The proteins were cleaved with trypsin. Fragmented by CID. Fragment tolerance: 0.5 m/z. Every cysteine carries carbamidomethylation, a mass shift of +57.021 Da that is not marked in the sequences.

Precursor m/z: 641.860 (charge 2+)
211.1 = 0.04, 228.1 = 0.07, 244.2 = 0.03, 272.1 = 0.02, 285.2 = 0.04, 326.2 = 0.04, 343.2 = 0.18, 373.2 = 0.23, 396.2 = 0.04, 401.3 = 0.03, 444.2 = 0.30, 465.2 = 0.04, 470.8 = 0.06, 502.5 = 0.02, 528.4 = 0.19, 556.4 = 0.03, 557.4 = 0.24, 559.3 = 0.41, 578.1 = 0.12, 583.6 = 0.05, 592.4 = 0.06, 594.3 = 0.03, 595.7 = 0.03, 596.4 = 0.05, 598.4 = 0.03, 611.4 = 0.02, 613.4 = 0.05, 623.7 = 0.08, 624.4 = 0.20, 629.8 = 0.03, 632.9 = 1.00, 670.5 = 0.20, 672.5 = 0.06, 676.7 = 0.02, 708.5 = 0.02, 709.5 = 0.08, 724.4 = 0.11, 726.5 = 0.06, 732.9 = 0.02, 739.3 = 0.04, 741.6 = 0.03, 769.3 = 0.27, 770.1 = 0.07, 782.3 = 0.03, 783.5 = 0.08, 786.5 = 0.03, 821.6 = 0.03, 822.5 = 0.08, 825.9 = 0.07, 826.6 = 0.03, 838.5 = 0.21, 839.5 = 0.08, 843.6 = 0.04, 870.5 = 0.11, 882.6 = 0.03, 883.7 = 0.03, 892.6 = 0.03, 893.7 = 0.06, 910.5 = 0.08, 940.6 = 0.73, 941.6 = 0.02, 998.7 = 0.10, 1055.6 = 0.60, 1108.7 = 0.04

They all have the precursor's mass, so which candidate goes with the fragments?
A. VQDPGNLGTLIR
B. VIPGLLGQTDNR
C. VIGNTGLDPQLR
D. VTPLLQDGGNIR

The answer is VQDPGNLGTLIR, option A. b and y ions matched in the spectrum: 17 for A, 3 for B, 4 for C and 2 for D.

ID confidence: confident, 99%
Interpreted peaks: 632.9 [prec-H2O 2+], 940.6 [y9], 1055.6 [y10], 559.3 [y5], 528.4 [y10 2+], 343.2 [b3], 724.4 [b7], 228.1 [b2], 592.4 [y11 2+], 672.5 [y6], 470.8 [y9 2+], 326.2 [b3-NH3], 211.1 [b2-NH3], 843.6 [y8], 1108.7 [b11], 594.3 [b6-NH3], 786.5 [y7], 401.3 [y3], 826.6 [y8-NH3], 502.5 [y4], 611.4 [b6], 941.6 [y9 isotope]